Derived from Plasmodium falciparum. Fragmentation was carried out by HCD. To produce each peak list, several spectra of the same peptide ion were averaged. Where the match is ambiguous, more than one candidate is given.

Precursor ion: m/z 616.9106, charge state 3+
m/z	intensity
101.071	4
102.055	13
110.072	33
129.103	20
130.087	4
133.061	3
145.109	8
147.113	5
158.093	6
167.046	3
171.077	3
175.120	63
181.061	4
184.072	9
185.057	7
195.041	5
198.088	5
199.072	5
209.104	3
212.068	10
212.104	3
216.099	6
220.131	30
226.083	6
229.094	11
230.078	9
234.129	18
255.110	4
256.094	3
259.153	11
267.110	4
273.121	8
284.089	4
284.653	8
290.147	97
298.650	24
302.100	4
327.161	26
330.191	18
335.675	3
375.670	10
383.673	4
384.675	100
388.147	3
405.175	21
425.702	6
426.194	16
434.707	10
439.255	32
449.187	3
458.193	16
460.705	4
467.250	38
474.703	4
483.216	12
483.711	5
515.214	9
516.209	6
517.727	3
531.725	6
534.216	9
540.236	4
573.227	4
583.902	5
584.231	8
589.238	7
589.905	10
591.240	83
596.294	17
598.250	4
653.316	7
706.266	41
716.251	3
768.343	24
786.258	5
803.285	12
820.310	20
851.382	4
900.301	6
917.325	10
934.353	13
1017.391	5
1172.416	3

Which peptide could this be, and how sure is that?
1) [iTRAQ4plex]-NAHEGDM[Oxidation]NNDGEDDR (confidence 0.99)

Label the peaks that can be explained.
mz,ion
102.055,immonium E
110.072,immonium H
145.109,intact tag
158.093,y1-NH3
175.120,y1
209.104,AH internal
229.094,NN internal
230.078,ND internal
234.129,b3++
259.153,b1
267.110,HE internal
273.121,y2-NH3
284.089,EGD-H2O internal
290.147,y2
298.650,b4++
302.100,EGD internal
327.161,b5++
330.191,b2
375.670,b6-H2O++
384.675,b6++
388.147,y3-NH3
405.175,y3
439.255,a3
449.187,b7-H2O++
458.193,b7++
467.250,b3
515.214,b8++
516.209,y4-H2O
534.216,y4
573.227,y5-H2O
591.240,y5
596.294,b4
653.316,b5
706.266,y6
768.343,b6
803.285,y7-NH3
820.310,y7
851.382,b7-CH4SO
917.325,y8-NH3
934.353,y8
1017.391,y9-CH4SO

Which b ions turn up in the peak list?
b1, b2, b3, b4, b5, b6, b7 and b8.

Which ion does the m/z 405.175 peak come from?
m/z 405.175 is identified as y3, representing the last 3 residues (DDR), charge 1+.